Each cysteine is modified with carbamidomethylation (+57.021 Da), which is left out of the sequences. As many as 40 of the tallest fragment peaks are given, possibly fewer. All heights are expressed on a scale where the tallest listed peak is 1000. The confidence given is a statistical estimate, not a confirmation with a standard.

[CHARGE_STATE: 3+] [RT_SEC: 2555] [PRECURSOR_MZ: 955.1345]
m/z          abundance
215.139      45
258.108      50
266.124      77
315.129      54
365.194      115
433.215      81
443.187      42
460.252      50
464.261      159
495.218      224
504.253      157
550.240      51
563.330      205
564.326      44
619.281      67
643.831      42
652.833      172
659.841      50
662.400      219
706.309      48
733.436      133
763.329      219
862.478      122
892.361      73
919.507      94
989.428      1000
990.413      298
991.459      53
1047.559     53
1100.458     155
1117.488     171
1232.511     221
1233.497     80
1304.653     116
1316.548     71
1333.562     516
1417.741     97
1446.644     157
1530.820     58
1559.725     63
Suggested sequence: GHAVVVVAEGAGQELITDQPEGSDASGNR - 99%
Formula: C118H191N37O46; Calculated mass: 2862.3744 Da; Precursor mass error: +2.5 ppm; Source protein: ATP-dependent 6-phosphofructokinase (pfkA, Q0RHK8); Order taken from the database: G1-A3, A11-G12, Q13-E14, P20-E21, S26-R29
Identified fragments:
215.139	int IT
258.108	int QE
266.124	b3
315.129	int GQE
365.194	b4
433.215	y4
460.252	b10^2
464.261	b5
495.218	y10^2
504.253	y5
550.240	y11-H2O^2
563.330	b6
619.281	y6
643.831	b14-H2O^2
652.833	b14^2
662.400	b7
706.309	y7
733.436	b8
763.329	y8
862.478	b9
919.507	b10
989.428	y10
1047.559	b12
1100.458	y11-NH3
1117.488	y11
1232.511	y12
1304.653	b14
1333.562	y13
1417.741	b15
1446.644	y14
1530.820	b16
1559.725	y15

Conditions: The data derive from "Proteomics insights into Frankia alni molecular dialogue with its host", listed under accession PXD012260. The sample was sourced from Frankia alni ACN14a. The sample: strain: ACN14a. Proteolytic enzyme: trypsin. The mass spectrometer was Q Exactive.